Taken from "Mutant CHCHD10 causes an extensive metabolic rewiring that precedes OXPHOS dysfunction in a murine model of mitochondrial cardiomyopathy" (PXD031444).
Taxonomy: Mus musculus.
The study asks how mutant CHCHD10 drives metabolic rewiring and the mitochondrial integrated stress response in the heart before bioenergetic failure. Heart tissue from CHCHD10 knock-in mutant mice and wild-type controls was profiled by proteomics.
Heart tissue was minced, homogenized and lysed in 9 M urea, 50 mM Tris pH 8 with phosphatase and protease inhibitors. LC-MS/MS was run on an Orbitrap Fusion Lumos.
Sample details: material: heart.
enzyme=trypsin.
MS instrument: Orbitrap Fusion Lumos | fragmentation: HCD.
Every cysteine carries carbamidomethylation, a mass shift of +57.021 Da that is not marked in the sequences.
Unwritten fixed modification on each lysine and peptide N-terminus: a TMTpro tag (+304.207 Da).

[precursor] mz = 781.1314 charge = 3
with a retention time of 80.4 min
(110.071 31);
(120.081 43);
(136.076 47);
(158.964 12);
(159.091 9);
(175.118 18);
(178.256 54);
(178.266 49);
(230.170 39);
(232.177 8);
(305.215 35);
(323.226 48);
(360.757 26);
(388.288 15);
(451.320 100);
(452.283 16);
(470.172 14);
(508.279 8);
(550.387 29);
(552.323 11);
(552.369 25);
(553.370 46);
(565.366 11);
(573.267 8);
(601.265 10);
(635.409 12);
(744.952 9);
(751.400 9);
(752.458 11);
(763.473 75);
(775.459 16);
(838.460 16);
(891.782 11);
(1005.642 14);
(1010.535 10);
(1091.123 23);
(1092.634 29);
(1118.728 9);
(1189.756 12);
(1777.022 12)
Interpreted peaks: 120.081 (F immonium), 175.118 (y1+), 305.215 (tag ion), 452.283 (b1+), 565.366 (b2+), 752.458 (y11++), 775.459 (prec-NH3+++), 838.460 (b5+), 1005.642 (y6+), 1118.728 (y7+), 1189.756 (y8+), 1777.022 (y14+)
ID: FISADQSVALGELVKR
Assignment confidence: fairly high, 90%
Competing matches: -
Modified residues: only the fixed ones
Monoisotopic mass: 2340.3662 Da
Error: +2.6 ppm
Share of listed intensity explained: 22%
Bonds covered: 7 of 15
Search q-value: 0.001
Protein: Heat shock 70 kDa protein 12A (Hspa12a, Q8K0U4)
Position in protein: 571-586
Organism: Mus musculus
Order not shown by the fragments: S3-D5, Q6-V8, G11-K15